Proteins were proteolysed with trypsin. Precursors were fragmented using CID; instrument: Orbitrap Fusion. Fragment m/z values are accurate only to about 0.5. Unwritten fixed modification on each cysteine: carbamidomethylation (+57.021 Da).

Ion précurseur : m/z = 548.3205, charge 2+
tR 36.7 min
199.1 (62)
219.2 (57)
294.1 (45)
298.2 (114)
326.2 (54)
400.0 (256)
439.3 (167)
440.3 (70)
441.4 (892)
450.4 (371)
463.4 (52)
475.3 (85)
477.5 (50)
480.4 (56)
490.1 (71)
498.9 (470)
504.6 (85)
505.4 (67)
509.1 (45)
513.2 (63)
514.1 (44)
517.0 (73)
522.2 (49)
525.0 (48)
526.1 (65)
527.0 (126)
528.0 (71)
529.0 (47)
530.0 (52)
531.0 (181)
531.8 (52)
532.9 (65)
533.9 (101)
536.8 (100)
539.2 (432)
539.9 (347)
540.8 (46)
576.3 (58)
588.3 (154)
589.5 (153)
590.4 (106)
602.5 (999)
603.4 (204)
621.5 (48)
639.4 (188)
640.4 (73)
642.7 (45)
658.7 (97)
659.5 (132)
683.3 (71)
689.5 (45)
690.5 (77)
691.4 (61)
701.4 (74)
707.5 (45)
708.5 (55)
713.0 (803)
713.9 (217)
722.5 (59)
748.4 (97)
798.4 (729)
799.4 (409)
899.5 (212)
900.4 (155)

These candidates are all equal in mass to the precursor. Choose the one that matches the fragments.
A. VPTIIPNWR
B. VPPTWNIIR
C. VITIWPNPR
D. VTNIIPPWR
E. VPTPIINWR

The answer is E, VPTPIINWR. Matches (b and y ions) = 8 for A, 5 for B, 1 for C, 2 for D and 10 for E.

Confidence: 99%
Interpreted peaks: 475.3 = y3, 588.3 = y4, 701.4 = y5, 798.4 = y6, 400.0 = y6^2, 899.5 = y7, 450.4 = y7^2, 498.9 = y8^2, 298.2 = b3, 621.5 = b6, 539.2 = p-18^2, 799.4 = y6+i, 900.4 = y7+i